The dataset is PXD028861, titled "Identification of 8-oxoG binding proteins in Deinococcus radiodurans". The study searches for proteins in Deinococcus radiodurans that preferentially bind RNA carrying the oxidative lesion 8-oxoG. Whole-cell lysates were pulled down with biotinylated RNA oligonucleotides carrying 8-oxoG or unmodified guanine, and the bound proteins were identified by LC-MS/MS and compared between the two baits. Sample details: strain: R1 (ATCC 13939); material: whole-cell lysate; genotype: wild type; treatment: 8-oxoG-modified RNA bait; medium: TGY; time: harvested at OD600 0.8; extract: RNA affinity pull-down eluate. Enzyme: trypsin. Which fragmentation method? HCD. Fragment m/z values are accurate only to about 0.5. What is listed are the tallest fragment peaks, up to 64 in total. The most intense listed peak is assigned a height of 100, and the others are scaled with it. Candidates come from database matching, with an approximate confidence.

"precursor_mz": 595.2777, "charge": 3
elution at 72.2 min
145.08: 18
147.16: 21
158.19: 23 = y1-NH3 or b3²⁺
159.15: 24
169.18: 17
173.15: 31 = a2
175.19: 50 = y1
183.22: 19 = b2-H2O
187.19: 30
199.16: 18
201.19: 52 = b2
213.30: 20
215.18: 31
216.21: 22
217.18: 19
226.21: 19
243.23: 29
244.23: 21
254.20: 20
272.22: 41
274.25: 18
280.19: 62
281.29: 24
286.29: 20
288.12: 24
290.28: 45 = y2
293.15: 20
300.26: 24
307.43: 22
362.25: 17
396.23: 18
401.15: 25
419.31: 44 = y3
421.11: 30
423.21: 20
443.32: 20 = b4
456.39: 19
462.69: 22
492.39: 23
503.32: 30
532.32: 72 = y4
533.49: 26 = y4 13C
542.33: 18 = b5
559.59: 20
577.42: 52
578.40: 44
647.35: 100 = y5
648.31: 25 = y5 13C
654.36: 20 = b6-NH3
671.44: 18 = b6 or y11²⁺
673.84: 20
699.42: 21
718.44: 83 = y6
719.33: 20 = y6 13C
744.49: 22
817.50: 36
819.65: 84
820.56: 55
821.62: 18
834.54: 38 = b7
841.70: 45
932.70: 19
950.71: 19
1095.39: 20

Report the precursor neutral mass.
From (m/z − 1.00728) × 3 we get 1782.811 Da.

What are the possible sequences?
VTNQVEYMTADIEDR [firm, 99%]